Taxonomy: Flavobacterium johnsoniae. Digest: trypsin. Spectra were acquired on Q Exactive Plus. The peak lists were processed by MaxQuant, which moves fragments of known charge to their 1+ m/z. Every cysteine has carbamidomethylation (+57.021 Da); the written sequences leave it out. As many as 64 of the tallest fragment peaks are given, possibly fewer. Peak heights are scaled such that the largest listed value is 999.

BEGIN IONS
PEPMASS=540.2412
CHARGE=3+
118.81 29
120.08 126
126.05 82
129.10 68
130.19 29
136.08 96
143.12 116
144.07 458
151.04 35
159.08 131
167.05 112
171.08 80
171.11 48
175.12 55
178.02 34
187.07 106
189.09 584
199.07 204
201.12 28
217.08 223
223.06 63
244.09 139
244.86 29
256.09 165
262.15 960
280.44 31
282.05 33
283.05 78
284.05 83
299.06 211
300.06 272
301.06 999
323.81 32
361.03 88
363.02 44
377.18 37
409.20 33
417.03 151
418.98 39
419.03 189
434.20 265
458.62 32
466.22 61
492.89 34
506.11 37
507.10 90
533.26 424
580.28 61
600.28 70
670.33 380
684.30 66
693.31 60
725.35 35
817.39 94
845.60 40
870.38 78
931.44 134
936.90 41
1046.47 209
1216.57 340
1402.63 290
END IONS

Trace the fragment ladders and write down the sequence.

The precursor's neutral mass is 1617.702 Da, given m/z 540.2412 and charge 3+.

y series, read from the C-terminus, beginning at water plus a proton (19.018):
y1 175.12: +156.10 = R
y2 262.15: +87.03 = S
y3 377.18: +115.03 = D
y4 434.20: +57.02 = G
y5 533.26: +99.06 = V
y6 670.33: +137.07 = H
y7 817.39: +147.06 = F
y8 931.44: +114.05 = N
y9 1046.47: +115.03 = D
y11 1216.57: +170.10 = maybe A + V, or G + L/I; order not shown
y ion 1402.63: +186.06 = maybe W, or A + D, or E + G; order not shown
Step from the last y ion to MH+: 216.08 = maybe D + T, or E + S; order not shown

Result: <gap 216.08><gap 186.06><gap 170.10>DNFHVGDSR, incomplete where a mass is shown.

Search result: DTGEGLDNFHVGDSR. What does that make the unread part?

The gap of 216.08 is DT, calculated 216.075.
The gap of 186.06 is GE, calculated 186.064.
The gap of 170.10 is GL, calculated 170.106.
Whole peptide: calculated 1617.702 Da, measured 1617.702.

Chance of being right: 0.99
Annotated peaks: 120.08 (F immonium), 143.12 (int(GL-CO)), 159.08 (int(TG)), 171.11 (int(GL)), 175.12 (y1), 187.07 (int(GE)), 189.09 (a2), 199.07 (b2-H2O), 217.08 (b2), 244.09 (int(GEG)), 256.09 (b3-H2O), 262.15 (y2), 377.18 (y3), 409.20 (y7 2+), 434.20 (y4), 466.22 (y8 2+), 533.26 (y5), 580.28 (y10 2+), 600.28 (y11-NH3 2+), 670.33 (y6), 693.31 (y13-NH3 2+), 817.39 (y7), 931.44 (y8), 1046.47 (y9), 1216.57 (y11), 1402.63 (y13)